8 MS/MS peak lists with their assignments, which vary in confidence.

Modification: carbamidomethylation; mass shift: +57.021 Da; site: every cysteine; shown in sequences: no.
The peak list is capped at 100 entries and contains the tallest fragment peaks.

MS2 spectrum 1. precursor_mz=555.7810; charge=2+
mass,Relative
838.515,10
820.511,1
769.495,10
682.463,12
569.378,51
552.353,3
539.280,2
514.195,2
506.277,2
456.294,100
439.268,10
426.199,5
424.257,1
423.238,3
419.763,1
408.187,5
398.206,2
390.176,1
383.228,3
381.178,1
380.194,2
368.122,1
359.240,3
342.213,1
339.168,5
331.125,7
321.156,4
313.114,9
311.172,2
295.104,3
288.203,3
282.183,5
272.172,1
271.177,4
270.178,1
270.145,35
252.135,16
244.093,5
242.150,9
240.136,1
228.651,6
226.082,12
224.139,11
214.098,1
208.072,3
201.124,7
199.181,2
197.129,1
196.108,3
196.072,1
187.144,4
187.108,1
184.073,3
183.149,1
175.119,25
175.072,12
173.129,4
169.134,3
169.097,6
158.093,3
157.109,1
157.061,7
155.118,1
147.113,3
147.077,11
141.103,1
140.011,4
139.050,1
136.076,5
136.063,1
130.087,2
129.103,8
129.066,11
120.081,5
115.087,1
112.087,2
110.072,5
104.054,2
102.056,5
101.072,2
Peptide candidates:
- SSS(+79.97)SLLPALR	strong
Mods: phosphorylation on S3 | Calculated monoisotopic mass: 1109.5482 Da | Precursor error: -0.7 ppm
Fragment annotation: y1 (175.119), y2 (288.203), y3 (359.240), y4 (456.294), y5 (569.378), y6 (682.463), y7 (769.495), b2 (175.072), y1-H2O (157.109), y1-NH3 (158.093), y2-NH3 (271.177), y3-NH3 (342.213), y4-NH3 (439.268), y5-NH3 (552.353), y8-H3PO4 (838.515), y8-H3PO4^2 (419.763), b2-H2O (157.061), b3-H3PO4 (244.093), b4-H3PO4 (331.125), a2 (147.077), PA-CO internal (141.103), PA internal (169.097), SL-CO internal (173.129), SL internal (201.124), LPA internal (282.183), S(+79.97)SL internal (368.122), Imm-R-NH3 (112.087)

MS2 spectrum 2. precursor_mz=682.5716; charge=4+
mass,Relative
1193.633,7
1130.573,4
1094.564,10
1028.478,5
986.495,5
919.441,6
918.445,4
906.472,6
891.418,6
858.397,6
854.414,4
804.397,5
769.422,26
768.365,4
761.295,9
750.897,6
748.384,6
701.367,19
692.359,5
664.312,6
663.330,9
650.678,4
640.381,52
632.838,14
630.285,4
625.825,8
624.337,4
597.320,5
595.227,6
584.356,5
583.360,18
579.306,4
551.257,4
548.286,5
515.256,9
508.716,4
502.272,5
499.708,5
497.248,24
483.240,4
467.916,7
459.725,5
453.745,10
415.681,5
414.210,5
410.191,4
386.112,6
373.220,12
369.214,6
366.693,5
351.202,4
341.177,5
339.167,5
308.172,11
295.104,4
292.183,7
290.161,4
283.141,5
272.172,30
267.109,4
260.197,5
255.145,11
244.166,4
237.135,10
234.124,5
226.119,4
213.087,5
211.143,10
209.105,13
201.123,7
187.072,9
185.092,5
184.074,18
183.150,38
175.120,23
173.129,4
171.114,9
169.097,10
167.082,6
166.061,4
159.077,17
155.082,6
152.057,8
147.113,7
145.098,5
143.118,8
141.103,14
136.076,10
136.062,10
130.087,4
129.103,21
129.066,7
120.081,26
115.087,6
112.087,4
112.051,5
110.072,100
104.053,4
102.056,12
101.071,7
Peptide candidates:
- DAART(+79.97)PS(+79.97)PTGIVHAVSTHEGPITPR	strong
- DAART(+79.97)PSPT(+79.97)GIVHAVSTHEGPITPR	very weak
The fragments leave the site open.
Mods: phosphorylation on T5 and phosphorylation on S7 | Calculated monoisotopic mass: 2726.2579 Da | Precursor error: -0.2 ppm
Fragment annotation for the leading candidate: y1 (175.120), y2 (272.172), y3 (373.220), y5 (583.360), y5^2 (292.183), y6 (640.381), y7 (769.422), y8^2 (453.745), y10 (1094.564), y11 (1193.633), y11^2 (597.320), y12^2 (632.838), y13^2 (701.367), y13^3 (467.916), y14^2 (750.897), b2 (187.072), b4 (414.210), b5 (595.227), y2-NH3 (255.145), y13-H2O^2 (692.359), b5-H3PO4 (497.248), b7-H3PO4 (761.295), b10-H3PO4^2 (508.716), a2 (159.077), GI-CO internal (143.118), GP internal (155.082), GI internal (171.114), PI-CO internal (183.150), HA internal (209.105), PI internal (211.143), VH internal (237.135), HE internal (267.109), VHA internal (308.172), PTGI internal (369.214), Imm-E (102.056), Imm-H (110.072), Imm-R-NH3 (112.087)

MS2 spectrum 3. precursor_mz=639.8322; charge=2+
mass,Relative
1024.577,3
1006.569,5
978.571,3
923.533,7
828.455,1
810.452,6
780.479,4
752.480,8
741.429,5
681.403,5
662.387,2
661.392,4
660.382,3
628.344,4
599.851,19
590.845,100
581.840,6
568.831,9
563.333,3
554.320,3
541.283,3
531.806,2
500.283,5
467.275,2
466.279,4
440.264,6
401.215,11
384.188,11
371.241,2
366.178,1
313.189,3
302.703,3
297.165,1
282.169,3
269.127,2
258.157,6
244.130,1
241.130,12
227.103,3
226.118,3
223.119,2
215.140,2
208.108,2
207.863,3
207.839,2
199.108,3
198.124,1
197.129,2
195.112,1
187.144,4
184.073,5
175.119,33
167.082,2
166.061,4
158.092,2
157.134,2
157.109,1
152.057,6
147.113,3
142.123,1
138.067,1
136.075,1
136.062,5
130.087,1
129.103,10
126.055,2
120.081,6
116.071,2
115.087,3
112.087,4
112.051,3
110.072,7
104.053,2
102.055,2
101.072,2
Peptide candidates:
- TRLS(+79.97)LQVPER	very strong
Mods: phosphorylation on S4 | Calculated monoisotopic mass: 1277.6493 Da | Precursor error: +0.4 ppm
Fragment annotation: y1 (175.119), y3 (401.215), y4 (500.283), y5 (628.344), y6 (741.429), b2 (258.157), b3 (371.241), y1-H2O (157.109), y1-NH3 (158.092), y3-NH3 (384.188), y7-H3PO4 (810.452), y8-H3PO4 (923.533), b2-NH3 (241.130), b4-H3PO4 (440.264), b6-H3PO4 (681.403), b7-H3PO4 (780.479), b9-H3PO4 (1006.569), prec-H3PO4^2 (590.845), VP internal (197.129), PE-CO internal (199.108), PE internal (227.103), Imm-Q (101.072), Imm-E (102.055), Imm-R-NH3 (112.087)

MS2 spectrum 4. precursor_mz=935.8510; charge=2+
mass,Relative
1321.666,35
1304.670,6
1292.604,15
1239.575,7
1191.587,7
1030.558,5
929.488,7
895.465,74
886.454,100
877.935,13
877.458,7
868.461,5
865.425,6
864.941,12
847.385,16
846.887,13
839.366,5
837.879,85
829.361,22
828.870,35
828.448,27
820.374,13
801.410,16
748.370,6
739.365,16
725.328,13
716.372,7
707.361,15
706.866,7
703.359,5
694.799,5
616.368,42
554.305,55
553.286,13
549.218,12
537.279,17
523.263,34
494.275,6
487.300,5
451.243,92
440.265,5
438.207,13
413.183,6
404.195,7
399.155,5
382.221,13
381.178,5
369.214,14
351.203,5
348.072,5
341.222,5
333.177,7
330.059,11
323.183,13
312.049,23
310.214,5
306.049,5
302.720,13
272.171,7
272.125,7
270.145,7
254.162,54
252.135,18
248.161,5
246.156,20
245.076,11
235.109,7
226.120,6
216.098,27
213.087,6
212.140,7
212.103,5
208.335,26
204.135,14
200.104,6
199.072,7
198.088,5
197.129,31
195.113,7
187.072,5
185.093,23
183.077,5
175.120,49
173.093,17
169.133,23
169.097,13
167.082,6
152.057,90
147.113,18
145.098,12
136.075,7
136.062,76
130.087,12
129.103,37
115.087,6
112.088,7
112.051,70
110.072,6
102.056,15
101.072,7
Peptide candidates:
- RPS(+79.97)DSAIGS(+79.97)DSDGSFGR	weak
- RPS(+79.97)DS(+79.97)AIGSDSDGSFGR	very weak
The fragments leave the site open.
Fragment annotation for the leading candidate: y1 (175.120), y5 (523.263), y7 (725.328), b2 (254.162), b3-H3PO4 (323.183), b4-H3PO4 (438.207), Imm-R-NH3 (112.088)

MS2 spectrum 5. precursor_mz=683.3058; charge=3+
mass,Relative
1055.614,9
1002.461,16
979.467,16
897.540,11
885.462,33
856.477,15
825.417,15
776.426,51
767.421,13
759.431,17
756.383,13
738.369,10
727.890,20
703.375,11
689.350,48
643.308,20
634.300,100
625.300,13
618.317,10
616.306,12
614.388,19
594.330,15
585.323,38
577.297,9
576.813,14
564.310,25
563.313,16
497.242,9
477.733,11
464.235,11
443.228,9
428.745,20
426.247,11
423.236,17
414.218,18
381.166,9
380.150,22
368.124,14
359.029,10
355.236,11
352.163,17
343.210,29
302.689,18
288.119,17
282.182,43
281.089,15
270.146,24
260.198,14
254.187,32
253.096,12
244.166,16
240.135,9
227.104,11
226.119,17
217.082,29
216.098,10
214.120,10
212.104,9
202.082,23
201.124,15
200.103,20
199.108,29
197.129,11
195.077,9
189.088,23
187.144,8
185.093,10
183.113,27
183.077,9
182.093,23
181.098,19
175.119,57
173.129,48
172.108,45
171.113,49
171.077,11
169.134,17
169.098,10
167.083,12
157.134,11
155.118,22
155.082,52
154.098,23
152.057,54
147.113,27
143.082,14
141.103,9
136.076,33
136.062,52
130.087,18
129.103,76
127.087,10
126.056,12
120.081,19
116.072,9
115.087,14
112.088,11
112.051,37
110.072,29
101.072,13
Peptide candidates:
- SIS(+79.97)LSSHSNTPPVHT(+79.97)PAR	weak
- SISLSSHSNT(+79.97)PPVHT(+79.97)PAR	very weak
- S(+79.97)ISLSSHSNTPPVHT(+79.97)PAR	very weak
The fragments leave the site open.
Fragment annotation for the leading candidate: y1 (175.119), y3 (343.210), y3^2 (172.108), y8^2 (477.733), b2 (201.124), b3 (368.124), y4-H3PO4 (426.247), y5-H3PO4 (563.313), y7-H3PO4 (759.431), y8-H3PO4 (856.477), y8-H3PO4^2 (428.745), b2-H2O (183.113), b3-H3PO4 (270.146), a2 (173.129), Imm-H (110.072), Imm-R-NH3 (112.088)

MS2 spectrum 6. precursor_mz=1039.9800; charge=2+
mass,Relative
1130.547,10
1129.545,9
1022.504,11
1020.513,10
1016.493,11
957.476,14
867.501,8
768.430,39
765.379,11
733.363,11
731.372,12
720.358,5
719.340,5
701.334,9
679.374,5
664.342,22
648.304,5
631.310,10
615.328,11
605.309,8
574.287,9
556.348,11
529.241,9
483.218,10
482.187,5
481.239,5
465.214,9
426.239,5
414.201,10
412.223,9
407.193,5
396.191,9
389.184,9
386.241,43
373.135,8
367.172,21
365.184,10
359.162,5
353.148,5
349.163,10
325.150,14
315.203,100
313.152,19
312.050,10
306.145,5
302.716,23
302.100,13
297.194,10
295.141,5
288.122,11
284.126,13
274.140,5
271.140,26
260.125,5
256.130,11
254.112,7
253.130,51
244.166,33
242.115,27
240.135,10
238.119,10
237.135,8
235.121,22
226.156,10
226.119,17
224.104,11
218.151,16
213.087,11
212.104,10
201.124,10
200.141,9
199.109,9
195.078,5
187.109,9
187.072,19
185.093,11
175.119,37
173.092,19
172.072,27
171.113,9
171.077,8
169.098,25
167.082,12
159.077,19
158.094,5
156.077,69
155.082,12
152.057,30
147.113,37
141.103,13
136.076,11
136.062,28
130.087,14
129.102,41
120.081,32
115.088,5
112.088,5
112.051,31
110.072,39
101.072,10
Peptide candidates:
- NGVSSDVET(+79.97)DKVPDAVAPAK	weak
- NGVSS(+79.97)DVETDKVPDAVAPAK	very weak
- NGVS(+79.97)SDVETDKVPDAVAPAK	very weak
The fragments leave the site open.
Fragment annotation for the leading candidate: y1 (147.113), y2 (218.151), y3 (315.203), y4 (386.241), y6 (556.348), y8 (768.430), y9 (867.501), b2 (172.072), b3 (271.140), y1-H2O (129.102), y1-NH3 (130.087), y2-H2O (200.141), y2-NH3 (201.124), y3-H2O (297.194), b3-H2O (253.130), b3-NH3 (254.112), APA internal (240.135), VSS-H2O internal (256.130), VSS internal (274.140), PDA internal (284.126)

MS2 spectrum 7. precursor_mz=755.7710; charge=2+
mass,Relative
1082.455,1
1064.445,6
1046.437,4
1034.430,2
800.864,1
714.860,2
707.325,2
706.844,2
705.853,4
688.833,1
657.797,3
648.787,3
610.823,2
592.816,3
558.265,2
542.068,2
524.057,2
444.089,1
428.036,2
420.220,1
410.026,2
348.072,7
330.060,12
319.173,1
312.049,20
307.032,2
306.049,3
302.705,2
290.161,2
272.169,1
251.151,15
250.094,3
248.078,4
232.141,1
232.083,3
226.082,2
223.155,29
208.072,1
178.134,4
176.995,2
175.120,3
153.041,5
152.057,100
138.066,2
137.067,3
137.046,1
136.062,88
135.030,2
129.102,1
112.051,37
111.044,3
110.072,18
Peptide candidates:
- HIS(+79.97)SNSMS(+79.97)STSGR	very weak
- HIS(+79.97)SNSMSS(+79.97)TSGR	very weak
- HISS(+79.97)NSMS(+79.97)STSGR	very weak
- HISS(+79.97)NSMSS(+79.97)TSGR	very weak
The fragments leave the site open.
Fragment annotation for the leading candidate: y1 (175.120), y2 (232.141), y3 (319.173), y4 (420.220), b2 (251.151), a2 (223.155), Imm-H (110.072)

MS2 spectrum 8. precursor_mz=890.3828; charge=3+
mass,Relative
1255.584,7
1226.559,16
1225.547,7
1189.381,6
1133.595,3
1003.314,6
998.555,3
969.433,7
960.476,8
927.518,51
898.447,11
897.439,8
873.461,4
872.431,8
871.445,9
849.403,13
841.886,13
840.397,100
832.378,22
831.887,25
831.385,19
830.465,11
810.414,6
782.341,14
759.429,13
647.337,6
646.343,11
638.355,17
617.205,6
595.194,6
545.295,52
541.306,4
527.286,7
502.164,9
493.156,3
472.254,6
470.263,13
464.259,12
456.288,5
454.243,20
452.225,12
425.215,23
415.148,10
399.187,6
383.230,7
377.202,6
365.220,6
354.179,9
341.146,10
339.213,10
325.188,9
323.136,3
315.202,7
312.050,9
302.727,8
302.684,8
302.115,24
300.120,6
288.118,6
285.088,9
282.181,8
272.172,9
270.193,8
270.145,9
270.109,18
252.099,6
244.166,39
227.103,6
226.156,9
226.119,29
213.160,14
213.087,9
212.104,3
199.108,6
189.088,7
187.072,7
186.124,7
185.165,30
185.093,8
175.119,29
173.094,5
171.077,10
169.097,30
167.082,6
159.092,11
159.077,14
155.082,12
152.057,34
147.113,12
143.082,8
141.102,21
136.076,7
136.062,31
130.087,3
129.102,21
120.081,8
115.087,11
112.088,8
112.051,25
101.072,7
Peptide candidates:
- LVPDSDSDSDSDADAT(+79.97)APALTPATEK	weak
- LVPDSDS(+79.97)DSDSDADATAPALTPATEK	very weak
- LVPDS(+79.97)DSDSDSDADATAPALTPATEK	very weak
- LVPDSDSDSDS(+79.97)DADATAPALTPATEK	very weak
The fragments leave the site open.
Fragment annotation for the leading candidate: y1 (147.113), y3 (377.202), y5 (545.295), y6 (646.343), y7 (759.429), y8 (830.465), y9 (927.518), y9^2 (464.259), y10 (998.555), b2 (213.160), y1-H2O (129.102), y1-NH3 (130.087), y5-H2O (527.286), a2 (185.165)

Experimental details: Biological source: Neurospora crassa. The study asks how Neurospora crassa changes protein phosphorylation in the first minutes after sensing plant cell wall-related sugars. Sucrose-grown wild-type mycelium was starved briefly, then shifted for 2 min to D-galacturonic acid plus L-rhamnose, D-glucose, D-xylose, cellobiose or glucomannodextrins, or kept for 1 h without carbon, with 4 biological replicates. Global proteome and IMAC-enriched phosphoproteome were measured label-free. Proteolysis: trypsin. The instrument in this experiment was Q Exactive.